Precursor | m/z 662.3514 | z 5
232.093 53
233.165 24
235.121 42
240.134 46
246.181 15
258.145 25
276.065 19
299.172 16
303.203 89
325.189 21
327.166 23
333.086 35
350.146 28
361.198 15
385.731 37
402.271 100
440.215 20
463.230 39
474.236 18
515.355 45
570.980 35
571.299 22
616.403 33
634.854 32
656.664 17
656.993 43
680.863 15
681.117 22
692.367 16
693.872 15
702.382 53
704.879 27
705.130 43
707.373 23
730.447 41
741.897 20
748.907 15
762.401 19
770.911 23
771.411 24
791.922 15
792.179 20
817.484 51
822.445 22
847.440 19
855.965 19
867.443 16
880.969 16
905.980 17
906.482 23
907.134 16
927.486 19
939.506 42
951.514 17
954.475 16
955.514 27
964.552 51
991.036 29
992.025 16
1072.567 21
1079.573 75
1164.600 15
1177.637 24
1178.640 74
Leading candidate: SGSLFPHDLPLYAVNRHPQVDFSNTLVGVK (high)
PTMs: none | Mass error: +1.7 ppm | Protein match: Mitochondrial small ribosomal subunit Rsm22 (LtaPh_2403200, A0A640KIN5) | Species: Leishmania tarentolae | Precursor neutral mass: 3306.721 Da | Stretches of unproven order: S1-S3, L4-F5, P6-L9, P10-L11, N15-R16, P18-Q19, V29-K30
Peak labels:
y2	246.18
y3	303.20
y4	402.27
y5	515.36
y6	616.40
y7	730.45
y8	817.48
y9	964.55
y10	1079.57
y11	1178.64
y13 2+	702.38
y14 2+	770.91
y16 2+	905.98
y17 2+	955.51
y18 2+	991.04
y19 2+	1072.57
y21 2+	1177.64
y25 3+	939.51
b3	232.09
b9	954.48
b11	1164.60
y13-NH3 2+	693.87
y14-NH3 2+	762.40
b4-H2O	327.17
b5-H2O	474.24
int. PH	235.12
int. GSL-H2O	240.13
int. GSL	258.15
int. PQV	325.19
int. PHD	350.15
int. PQVD	440.22
int. PHDL	463.23
y14 2+ M+1	771.41
y16 2+ M+1	906.48

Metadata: Organisms in this study: Leishmania tarentolae and Trypanosoma cruzi cruzi. Proteolytic enzyme: trypsin. Spectra were acquired by HCD fragmentation; the instrument was Q Exactive.